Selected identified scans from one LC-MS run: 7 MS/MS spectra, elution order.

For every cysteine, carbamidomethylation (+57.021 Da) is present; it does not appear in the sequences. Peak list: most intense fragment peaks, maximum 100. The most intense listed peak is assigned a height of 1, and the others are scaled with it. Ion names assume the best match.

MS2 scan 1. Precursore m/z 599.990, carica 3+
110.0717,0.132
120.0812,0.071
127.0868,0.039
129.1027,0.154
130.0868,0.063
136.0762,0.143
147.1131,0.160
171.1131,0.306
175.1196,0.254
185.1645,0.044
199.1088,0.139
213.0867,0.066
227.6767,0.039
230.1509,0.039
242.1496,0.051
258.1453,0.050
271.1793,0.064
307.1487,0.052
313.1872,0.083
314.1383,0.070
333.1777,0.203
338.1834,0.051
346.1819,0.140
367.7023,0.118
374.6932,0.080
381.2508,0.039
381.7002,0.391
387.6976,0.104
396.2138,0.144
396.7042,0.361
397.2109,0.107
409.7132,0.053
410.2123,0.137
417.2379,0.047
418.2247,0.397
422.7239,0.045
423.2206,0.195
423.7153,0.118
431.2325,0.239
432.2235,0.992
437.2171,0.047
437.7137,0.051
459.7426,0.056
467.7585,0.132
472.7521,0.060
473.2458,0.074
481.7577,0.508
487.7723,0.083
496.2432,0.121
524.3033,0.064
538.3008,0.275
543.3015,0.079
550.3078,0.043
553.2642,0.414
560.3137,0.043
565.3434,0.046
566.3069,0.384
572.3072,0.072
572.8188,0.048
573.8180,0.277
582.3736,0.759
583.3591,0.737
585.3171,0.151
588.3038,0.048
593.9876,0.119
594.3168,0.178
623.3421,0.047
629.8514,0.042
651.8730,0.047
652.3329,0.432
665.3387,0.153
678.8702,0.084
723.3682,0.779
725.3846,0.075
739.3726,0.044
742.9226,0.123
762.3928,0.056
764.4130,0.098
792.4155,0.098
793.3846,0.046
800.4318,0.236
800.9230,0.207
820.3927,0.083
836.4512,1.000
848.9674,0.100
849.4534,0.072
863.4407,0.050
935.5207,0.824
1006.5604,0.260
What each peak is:
- 147.1131: y1 +K
- 333.1777: y3 +GE
- 496.2432: y4 +Y
- 553.2642: y5 +G
- 652.3329: y6 +V
- 723.3682: y7 +A
- 836.4512: y8 +L
- 935.5207: y9 +V
- 1006.5604: y10 +A
- 572.3072: y11++ +H
- 678.8702: y13++ +VN
- 742.9226: y14++ +K
- 800.4318: y15++ +D
- 848.9674: y16++ +P
- 566.3069: y16+++
- 199.1088: b2 +TP
- 314.1383: b3 +D
- 792.4155: b7
- 396.7042: b7++
- 863.4407: b8 +A
- 432.2235: b8++
- 481.7577: b9++ +V
- 538.3008: b10++ +L
- 573.8180: b11++ +A
- 651.8730: b13++ +VG
- 129.1027: y1-H2O
- 130.0868: y1-NH3
- 258.1453: y2-H2O
- 410.2123: y8-NH3++
- 387.6976: b7-H2O++
- 423.2206: b8-H2O++
- 423.7153: b8-NH3++
- 472.7521: b9-H2O++
- 473.2458: b9-NH3++
- 171.1131: a2
- 764.4130: a7
- 593.9876: precursor-H2O+++
- 594.3168: precursor-NH3+++
- 213.0867: int. PD
- 110.0717: immonium H
- 136.0762: immonium Y
Likeliest peptide: TPDKVNHAVLAVGYGEK
Certainty: 99%
Runners-up: none close

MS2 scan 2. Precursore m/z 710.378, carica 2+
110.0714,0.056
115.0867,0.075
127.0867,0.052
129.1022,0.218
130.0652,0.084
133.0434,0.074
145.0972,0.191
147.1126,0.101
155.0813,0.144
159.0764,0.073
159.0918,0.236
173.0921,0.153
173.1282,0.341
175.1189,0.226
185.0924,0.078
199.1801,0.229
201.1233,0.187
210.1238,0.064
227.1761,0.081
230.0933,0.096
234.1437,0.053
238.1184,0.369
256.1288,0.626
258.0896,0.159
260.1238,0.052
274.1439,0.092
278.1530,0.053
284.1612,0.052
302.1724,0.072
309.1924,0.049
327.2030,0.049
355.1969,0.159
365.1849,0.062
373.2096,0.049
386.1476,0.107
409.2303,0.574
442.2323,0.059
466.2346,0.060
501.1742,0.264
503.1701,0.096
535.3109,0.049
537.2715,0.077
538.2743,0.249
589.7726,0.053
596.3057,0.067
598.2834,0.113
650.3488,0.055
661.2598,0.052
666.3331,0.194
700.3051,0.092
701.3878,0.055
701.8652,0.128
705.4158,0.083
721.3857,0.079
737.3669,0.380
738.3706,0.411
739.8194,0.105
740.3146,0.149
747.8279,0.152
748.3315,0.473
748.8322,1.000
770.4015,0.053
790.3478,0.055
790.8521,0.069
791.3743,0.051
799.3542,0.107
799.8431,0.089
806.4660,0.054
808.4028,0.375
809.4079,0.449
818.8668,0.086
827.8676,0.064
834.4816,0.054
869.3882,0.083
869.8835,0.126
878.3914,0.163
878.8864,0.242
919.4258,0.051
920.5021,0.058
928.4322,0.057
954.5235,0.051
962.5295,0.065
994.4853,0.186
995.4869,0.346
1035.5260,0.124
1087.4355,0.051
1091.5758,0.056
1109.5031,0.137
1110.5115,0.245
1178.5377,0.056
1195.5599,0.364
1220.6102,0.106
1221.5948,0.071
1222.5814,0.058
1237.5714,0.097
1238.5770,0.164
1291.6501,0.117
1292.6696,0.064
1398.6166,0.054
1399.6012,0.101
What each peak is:
- 147.1126: y1 +K
- 278.1530: y2 +M
- 365.1849: y3 +S
- 466.2346: y4 +T
- 537.2715: y5 +A
- 650.3488: y6 +L
- 721.3857: y7 +A
- 834.4816: y8 +L
- 962.5295: y9 +Q
- 1091.5758: y10 +E
- 1220.6102: y11 +E
- 1291.6501: y12 +A
- 770.4015: b7
- 954.5235: b9 +LA
- 129.1022: y1-H2O
- 409.2303: y8-NH3++
- 701.8652: precursor-NH3++
Likeliest peptide: KAEEQLALATSMK
Certainty: 90%
Runners-up: none close
Likely interfering peptide: ATTVTGTPCQDWAAQEPHR (3+, m/z 709.33): b2 173.0921, y1 175.1189, b4 373.2096, y4 538.2743, y5 666.3331, y6 737.3669, y7 808.4028, y8 994.4853, y9 1109.5031, y10 1237.5714

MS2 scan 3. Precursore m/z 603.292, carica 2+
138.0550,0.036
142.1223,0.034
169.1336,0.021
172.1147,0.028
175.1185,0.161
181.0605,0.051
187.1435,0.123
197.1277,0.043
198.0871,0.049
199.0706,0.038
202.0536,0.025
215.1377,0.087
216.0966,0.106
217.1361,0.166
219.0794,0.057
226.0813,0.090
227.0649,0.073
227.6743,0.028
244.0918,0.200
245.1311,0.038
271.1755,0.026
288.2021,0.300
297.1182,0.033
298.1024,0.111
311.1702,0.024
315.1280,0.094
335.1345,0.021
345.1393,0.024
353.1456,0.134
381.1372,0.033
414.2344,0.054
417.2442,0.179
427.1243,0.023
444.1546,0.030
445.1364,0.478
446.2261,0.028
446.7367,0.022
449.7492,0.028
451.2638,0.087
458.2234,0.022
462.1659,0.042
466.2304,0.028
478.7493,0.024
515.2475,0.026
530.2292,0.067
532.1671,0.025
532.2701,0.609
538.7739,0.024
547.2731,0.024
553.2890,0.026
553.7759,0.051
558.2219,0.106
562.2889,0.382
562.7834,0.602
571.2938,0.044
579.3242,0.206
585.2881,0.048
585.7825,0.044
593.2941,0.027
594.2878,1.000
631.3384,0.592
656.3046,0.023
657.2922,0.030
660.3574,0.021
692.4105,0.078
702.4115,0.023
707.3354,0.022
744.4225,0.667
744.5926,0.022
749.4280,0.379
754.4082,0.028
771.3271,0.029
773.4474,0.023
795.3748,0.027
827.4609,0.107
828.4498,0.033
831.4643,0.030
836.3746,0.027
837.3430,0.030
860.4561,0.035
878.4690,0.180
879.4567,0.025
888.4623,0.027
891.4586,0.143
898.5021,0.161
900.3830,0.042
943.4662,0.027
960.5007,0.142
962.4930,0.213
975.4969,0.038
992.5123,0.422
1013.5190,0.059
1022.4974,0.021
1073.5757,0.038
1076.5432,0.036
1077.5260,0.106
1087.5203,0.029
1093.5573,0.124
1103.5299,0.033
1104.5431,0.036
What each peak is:
- 175.1185: y1 +R
- 288.2021: y2 +L
- 417.2442: y3 +E
- 532.2701: y4 +D
- 631.3384: y5 +V
- 744.4225: y6 +L
- 891.4586: y7 +M(ox)
- 962.4930: y8 +A
- 1077.5260: y9 +D
- 244.0918: b2 +QD
- 315.1280: b3 +A
- 462.1659: b4 +M(ox)
- 271.1755: y2-NH3
- 515.2475: y4-NH3
- 827.4609: y7-CH4SO
- 898.5021: y8-CH4SO
- 1013.5190: y9-CH4SO
- 226.0813: b2-H2O
- 227.0649: b2-NH3
- 297.1182: b3-H2O
- 298.1024: b3-NH3
- 444.1546: b4-H2O
- 445.1364: b4-NH3
- 558.2219: b5-NH3
- 656.3046: b6-H2O
- 657.2922: b6-NH3
- 771.3271: b7-H2O
- 216.0966: a2
- 571.2938: precursor-CH4SO++
- 594.2878: precursor-H2O++
- 219.0794: int. AM(ox)
Likeliest peptide: QDAM(ox)LVDELR
Certainty: 99%
Runners-up: none close

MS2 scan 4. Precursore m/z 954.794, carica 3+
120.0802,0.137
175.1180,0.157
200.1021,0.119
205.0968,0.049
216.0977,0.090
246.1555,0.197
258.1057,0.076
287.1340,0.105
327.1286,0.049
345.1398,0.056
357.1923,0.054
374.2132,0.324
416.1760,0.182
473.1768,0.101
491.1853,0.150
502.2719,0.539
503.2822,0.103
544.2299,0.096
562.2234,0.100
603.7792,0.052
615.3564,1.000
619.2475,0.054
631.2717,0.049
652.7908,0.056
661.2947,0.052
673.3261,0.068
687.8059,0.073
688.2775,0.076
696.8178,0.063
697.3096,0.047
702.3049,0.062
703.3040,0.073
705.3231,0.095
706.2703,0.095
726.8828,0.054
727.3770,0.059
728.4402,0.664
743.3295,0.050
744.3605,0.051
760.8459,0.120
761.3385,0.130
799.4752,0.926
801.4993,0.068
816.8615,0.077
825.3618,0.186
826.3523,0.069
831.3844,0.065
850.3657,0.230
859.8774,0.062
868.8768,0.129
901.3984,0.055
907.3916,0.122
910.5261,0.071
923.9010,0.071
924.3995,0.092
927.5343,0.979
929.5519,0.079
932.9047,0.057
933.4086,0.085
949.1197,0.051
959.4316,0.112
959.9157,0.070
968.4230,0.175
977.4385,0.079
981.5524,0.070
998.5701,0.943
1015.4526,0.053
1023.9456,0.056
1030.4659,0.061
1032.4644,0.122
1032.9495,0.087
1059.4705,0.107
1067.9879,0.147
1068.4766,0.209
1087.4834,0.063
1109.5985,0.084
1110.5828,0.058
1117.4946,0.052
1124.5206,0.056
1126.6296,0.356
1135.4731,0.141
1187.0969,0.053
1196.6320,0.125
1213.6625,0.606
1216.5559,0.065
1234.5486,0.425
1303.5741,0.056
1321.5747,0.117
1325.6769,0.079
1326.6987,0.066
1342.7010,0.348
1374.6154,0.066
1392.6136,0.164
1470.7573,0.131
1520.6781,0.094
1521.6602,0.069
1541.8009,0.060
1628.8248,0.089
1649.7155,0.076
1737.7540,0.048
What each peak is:
- 175.1180: y1 +R
- 246.1555: y2 +A
- 374.2132: y3 +Q
- 502.2719: y4 +Q
- 615.3564: y5 +L
- 728.4402: y6 +I
- 799.4752: y7 +A
- 927.5343: y8 +Q
- 998.5701: y9 +A
- 1126.6296: y10 +Q
- 1213.6625: y11 +S
- 1342.7010: y12 +E
- 1470.7573: y13 +Q
- 1541.8009: y14 +A
- 1628.8248: y15 +S
- 205.0968: b2 +FG
- 491.1853: b6
- 562.2234: b7 +A
- 619.2475: b8 +G
- 706.2703: b9 +S
- 1135.4731: b13
- 1234.5486: b14 +V
- 1321.5747: b15 +S
- 661.2947: b15++
- 1392.6136: b16 +A
- 696.8178: b16++
- 1520.6781: b17 +Q
- 760.8459: b17++
- 1649.7155: b18 +E
- 825.3618: b18++
- 868.8768: b19++ +S
- 932.9047: b20++ +Q
- 968.4230: b21++ +A
- 1032.4644: b22++ +Q
- 1124.5206: b24++ +AI
- 357.1923: y3-NH3
- 981.5524: y9-NH3
- 1109.5985: y10-NH3
- 1196.6320: y11-NH3
- 1325.6769: y12-NH3
- 726.8828: y13-H2O++
- 727.3770: y13-NH3++
- 473.1768: b6-H2O
- 1303.5741: b15-H2O
- 1374.6154: b16-H2O
- 687.8059: b16-H2O++
- 859.8774: b19-H2O++
- 923.9010: b20-H2O++
- 924.3995: b20-NH3++
- 959.4316: b21-H2O++
- 959.9157: b21-NH3++
- 1023.9456: b22-NH3++
- 1059.4705: b23-NH3++
- 949.1197: precursor-NH3+++
- 200.1021: int. AQ
- 216.0977: int. SQ
- 258.1057: int. QE
- 287.1340: int. SAQ
- 327.1286: int. QES-H2O
- 345.1398: int. QES
- 416.1760: int. SAQE
- 120.0802: immonium F
- 933.4086: b20++ isotope
Likeliest peptide: FGGGGDAGSKGPM(ox)VSAQESQAQAILQQAR
Certainty: 99%
Runners-up: none close

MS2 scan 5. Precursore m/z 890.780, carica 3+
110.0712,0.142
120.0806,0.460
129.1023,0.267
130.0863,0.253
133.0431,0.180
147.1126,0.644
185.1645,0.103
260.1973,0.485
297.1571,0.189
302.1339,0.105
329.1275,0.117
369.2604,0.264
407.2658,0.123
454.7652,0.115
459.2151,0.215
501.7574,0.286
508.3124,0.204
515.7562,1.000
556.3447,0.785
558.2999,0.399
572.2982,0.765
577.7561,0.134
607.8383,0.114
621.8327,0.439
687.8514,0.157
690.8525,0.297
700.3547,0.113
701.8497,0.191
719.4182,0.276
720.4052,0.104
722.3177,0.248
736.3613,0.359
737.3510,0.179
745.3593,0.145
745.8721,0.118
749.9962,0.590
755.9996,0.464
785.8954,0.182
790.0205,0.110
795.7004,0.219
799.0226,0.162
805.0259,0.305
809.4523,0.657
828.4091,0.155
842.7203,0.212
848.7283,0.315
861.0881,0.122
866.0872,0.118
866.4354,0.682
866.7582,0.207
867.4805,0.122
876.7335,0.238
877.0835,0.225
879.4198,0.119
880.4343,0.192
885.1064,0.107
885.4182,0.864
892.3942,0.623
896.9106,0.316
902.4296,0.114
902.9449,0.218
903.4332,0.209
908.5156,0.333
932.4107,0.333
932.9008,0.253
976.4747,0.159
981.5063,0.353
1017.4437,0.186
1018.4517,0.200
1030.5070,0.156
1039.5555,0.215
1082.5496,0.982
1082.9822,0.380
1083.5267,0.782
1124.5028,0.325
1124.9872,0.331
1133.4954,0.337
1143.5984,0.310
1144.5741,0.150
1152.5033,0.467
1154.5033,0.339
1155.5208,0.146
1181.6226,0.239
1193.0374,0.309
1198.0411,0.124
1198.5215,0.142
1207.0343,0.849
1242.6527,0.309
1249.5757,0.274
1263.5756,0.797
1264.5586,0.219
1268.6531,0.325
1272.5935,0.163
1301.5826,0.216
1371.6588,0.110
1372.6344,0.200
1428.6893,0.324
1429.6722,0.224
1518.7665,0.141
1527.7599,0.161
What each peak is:
- 147.1126: y1 +K
- 260.1973: y2 +I
- 556.3447: y5 +PAQ
- 719.4182: y6 +Y
- 981.5063: y8 +DF
- 1082.5496: y9 +T
- 1181.6226: y10 +V
- 1268.6531: y11 +S
- 1428.6893: y12 +C
- 1527.7599: y13 +V
- 302.1339: b3 +TEA
- 459.2151: b8++
- 1030.5070: b9 +L
- 515.7562: b9++
- 1143.5984: b10 +L
- 572.2982: b10++
- 1242.6527: b11 +V
- 621.8327: b11++
- 701.8497: b12++ +C
- 745.3593: b13++ +S
- 902.9449: b16++ +VTD
- 976.4747: b17++ +F
- 129.1023: y1-H2O
- 130.0863: y1-NH3
- 736.3613: b13-H2O++
- 785.8954: b14-H2O++
- 885.1064: precursor-NH3+++
- 297.1571: int. PAQ
- 110.0712: immonium H
- 120.0806: immonium F
- 133.0431: immonium C(cam)
Likeliest peptide: TEALNHHNLLVCSVTDFYPAQIK
Certainty: 99%
Runners-up: none close

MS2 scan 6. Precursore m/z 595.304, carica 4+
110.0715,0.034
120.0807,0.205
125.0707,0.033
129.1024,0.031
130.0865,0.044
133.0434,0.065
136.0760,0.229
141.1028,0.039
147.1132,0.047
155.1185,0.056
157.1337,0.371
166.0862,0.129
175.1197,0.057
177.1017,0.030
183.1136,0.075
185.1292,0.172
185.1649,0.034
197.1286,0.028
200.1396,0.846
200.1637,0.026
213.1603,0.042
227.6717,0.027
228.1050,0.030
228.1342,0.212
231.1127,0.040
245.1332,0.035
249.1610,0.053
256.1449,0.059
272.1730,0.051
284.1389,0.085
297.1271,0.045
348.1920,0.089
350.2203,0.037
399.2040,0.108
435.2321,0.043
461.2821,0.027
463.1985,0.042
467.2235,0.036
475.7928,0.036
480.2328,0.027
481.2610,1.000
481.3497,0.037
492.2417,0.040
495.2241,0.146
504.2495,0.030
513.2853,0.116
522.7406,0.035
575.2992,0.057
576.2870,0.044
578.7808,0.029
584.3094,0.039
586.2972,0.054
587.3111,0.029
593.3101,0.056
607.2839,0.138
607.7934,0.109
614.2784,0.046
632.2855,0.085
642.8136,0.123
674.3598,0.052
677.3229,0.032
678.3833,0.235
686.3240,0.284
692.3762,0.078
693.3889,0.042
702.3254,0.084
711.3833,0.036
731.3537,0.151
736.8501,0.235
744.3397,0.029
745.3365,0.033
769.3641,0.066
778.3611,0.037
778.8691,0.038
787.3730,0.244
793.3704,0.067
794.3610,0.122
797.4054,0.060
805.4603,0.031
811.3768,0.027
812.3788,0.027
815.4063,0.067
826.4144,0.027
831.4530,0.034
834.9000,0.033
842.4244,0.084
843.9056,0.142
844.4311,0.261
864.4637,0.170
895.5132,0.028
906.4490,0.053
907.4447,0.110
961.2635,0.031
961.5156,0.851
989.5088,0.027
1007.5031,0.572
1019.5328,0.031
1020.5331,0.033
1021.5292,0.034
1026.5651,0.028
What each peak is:
- 175.1197: y1 +R
- 797.4054: y6
- 399.2040: y6++
- 578.7808: y9++ +IMD
- 607.2839: y10++ +G
- 642.8136: y11++ +A
- 686.3240: y12++ +S
- 736.8501: y13++ +T
- 787.3730: y14++ +T
- 843.9056: y15++ +L
- 480.2328: b4
- 593.3101: b5 +I
- 692.3762: b6 +V
- 805.4603: b7 +L
- 513.2853: y4-H2O
- 677.3229: y12-H2O++
- 778.3611: y14-H2O++
- 778.8691: y14-NH3++
- 834.9000: y15-H2O++
- 463.1985: b4-NH3
- 575.2992: b5-H2O
- 576.2870: b5-NH3
- 674.3598: b6-H2O
- 110.0715: immonium H
- 120.0807: immonium F
Likeliest peptide: QFGFIVLTTSAGIMDHEEARR
Certainty: 99%
Runners-up: none close

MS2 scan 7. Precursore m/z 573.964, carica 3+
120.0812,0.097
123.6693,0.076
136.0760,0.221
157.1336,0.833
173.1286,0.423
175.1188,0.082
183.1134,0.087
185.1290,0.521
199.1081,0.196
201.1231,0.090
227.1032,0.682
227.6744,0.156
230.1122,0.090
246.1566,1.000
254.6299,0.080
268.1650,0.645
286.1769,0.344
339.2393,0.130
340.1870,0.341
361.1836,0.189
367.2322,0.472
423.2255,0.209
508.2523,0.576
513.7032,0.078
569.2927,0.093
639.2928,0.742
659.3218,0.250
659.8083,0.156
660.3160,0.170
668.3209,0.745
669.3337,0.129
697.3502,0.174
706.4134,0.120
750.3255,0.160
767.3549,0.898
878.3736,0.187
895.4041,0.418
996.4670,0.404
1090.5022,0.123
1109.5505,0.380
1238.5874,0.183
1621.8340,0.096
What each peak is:
- 175.1188: y1 +R
- 246.1566: y2 +A
- 361.1836: y3 +D
- 508.2523: y4 +F
- 254.6299: y4++
- 639.2928: y5 +M
- 767.3549: y6 +Q
- 895.4041: y7 +Q
- 996.4670: y8 +T
- 1109.5505: y9 +L
- 1238.5874: y10 +E
- 668.3209: y11++ +P
- 185.1290: b2 +AL
- 286.1769: b3 +T
- 750.3255: y6-NH3
- 659.3218: y11-H2O++
- 659.8083: y11-NH3++
- 268.1650: b3-H2O
- 367.2322: b4-H2O
- 706.4134: b7-H2O
- 157.1336: a2
- 173.1286: int. TV-CO
- 183.1134: int. TV-H2O
- 199.1081: int. PE-CO
- 201.1231: int. TV
- 227.1032: int. PE
- 230.1122: int. TQ
- 340.1870: int. PEL
- 569.2927: int. PELTQ
- 697.3502: int. PELTQQ
- 120.0812: immonium F
- 660.3160: y11-NH3++ isotope
Likeliest peptide: ALTVPELTQQMFDAR
Certainty: 99%
Runners-up: none close

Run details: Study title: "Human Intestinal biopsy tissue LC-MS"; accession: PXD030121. Species of origin: Homo sapiens. Conditions of this sample: material: colon biopsy tissue; clinical group: severe ulcerative colitis; treatment: none (no infliximab history). Proteins were digested with trypsin. Instrument: Orbitrap Exploris 480; fragmentation: HCD.